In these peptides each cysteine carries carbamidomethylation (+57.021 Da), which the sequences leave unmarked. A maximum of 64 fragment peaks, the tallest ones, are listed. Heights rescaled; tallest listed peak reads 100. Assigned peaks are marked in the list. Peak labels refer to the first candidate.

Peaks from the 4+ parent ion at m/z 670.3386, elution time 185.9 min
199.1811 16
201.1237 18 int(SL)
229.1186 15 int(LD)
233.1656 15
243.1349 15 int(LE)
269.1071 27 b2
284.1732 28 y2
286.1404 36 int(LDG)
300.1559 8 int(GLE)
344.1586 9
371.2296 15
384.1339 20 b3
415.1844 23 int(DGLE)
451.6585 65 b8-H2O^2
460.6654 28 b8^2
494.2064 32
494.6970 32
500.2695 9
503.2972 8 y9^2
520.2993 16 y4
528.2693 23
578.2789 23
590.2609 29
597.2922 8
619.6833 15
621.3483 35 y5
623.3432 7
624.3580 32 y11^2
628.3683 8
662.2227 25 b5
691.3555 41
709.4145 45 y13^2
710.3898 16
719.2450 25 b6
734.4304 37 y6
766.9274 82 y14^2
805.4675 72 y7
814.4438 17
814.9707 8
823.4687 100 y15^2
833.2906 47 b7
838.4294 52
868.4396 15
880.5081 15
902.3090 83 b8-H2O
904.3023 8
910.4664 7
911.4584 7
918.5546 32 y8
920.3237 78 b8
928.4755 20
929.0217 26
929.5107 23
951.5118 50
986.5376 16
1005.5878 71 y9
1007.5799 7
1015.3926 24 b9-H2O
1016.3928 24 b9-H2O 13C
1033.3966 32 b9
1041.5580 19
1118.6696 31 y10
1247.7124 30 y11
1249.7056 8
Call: MHDYDGNSLLDGLELSIAITHVHK, 0.99
PTMs: none; Theoretical neutral mass: 2677.3170 Da; Mass error: +3.1 ppm; Matched intensity: 67%; Bonds covered: 18 of 23; Protein match: Multiple coagulation factor deficiency protein 2 homolog (Mcfd2, Q8K5B2); Residues: 78-101; Protein's organism: Mus musculus; Order not fixed by the main ion series: M1-H2, Y4-D5, G12-L13, H21-V22, H23-K24

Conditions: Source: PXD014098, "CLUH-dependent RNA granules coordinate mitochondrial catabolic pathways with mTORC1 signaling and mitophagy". The specimen is from Mus musculus. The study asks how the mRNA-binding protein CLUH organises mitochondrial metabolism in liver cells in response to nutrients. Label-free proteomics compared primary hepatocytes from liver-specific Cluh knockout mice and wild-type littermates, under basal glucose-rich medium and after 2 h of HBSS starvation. Sample details: material: primary hepatocytes; genotype: liver-specific Cluh knockout. Enzyme used for proteolysis: trypsin. Fragmentation by HCD; spectra measured on Q Exactive.